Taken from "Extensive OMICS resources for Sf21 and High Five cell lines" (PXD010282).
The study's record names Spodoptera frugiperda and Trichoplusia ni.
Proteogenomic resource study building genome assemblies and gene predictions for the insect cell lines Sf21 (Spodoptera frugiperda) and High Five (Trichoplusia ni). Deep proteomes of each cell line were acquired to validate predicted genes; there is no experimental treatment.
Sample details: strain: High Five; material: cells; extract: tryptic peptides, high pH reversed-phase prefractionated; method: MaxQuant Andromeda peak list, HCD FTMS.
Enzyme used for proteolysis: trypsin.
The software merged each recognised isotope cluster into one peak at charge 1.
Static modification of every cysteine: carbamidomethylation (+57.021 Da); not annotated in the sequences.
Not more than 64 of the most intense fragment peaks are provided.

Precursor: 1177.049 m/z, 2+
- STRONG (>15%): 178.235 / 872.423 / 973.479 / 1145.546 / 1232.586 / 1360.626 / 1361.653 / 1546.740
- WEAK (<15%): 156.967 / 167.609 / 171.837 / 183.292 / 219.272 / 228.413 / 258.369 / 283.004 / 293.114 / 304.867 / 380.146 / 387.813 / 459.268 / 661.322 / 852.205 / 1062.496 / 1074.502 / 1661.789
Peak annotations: 459.268 (y4); 661.322 (y6); 872.423 (y8); 973.479 (y9); 1074.502 (y10); 1145.546 (y11); 1232.586 (y12); 1360.626 (y14); 1546.740 (y16); 1661.789 (y17); 293.114 (b2); 380.146 (b3)
Best match: YESLAQDSVGASATTPNSDVANR (0.99)
Modified residues: none
Calculated mass: 2352.0830 Da
Matched intensity: 68%
Bonds covered: 12 of 22
Taxon: Trichoplusia ni
Neutral mass: 2352.083 Da
Order taken from the database: Y1-E2, L4-Q6, S8-V9, G10-A11, P16-N17, S18-D19, V20-R23